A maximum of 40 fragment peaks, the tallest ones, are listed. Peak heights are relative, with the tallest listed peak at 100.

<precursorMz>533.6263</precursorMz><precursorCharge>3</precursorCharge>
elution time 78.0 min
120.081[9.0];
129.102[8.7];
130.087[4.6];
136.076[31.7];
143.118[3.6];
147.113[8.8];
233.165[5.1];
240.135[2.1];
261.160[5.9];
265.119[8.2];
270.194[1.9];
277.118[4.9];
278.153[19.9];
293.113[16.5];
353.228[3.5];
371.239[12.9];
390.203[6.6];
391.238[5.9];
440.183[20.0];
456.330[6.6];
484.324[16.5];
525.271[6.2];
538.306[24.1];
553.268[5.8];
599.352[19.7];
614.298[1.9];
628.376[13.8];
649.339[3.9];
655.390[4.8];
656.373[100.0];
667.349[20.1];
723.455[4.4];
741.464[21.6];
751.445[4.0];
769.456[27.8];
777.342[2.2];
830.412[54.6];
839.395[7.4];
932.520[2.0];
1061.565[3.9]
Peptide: RLTLN(+0.98)GIYEFIMK (99%)
Modified residues: deamidation on N5 | Bonds covered: 11 of 12 | Protein: Forkhead box protein G1 (FOXG1, P55316) | Residues: 201-213 | Taxon: Homo sapiens | Neutral mass: 1597.857 Da
Explained peaks: y1 = 147.113, y2 = 278.153, y3 = 391.238, y4 = 538.306, y5 = 667.349, y6 = 830.412, b2 = 270.194, b3 = 371.239, b4 = 484.324, b5 = 599.352, b6 = 656.373, b7 = 769.456, b8 = 932.520, b9 = 1061.565, y1-18 = 129.102, y1-17 = 130.087, y5-18 = 649.339, b3-18 = 353.228, b7-18 = 751.445, a4 = 456.330, a6 = 628.376, a7 = 741.464, int. FI-28 = 233.165, int. FI = 261.160, int. YE-28 = 265.119, int. EF = 277.118, int. YE = 293.113, int. EFI = 390.203, int. YEF = 440.183, int. IYEF = 553.268, imm. F = 120.081, imm. Y = 136.076

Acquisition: The sample was obtained from Homo sapiens. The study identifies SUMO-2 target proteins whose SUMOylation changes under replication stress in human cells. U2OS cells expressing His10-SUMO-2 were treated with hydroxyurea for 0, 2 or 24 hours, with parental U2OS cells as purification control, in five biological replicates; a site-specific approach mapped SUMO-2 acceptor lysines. Sample conditions: strain: U2OS; treatment: hydroxyurea; time: 24 h; extract: His10-SUMO-2 conjugate purification (denaturing). Digestion was done with trypsin. Fragmentation was carried out by HCD.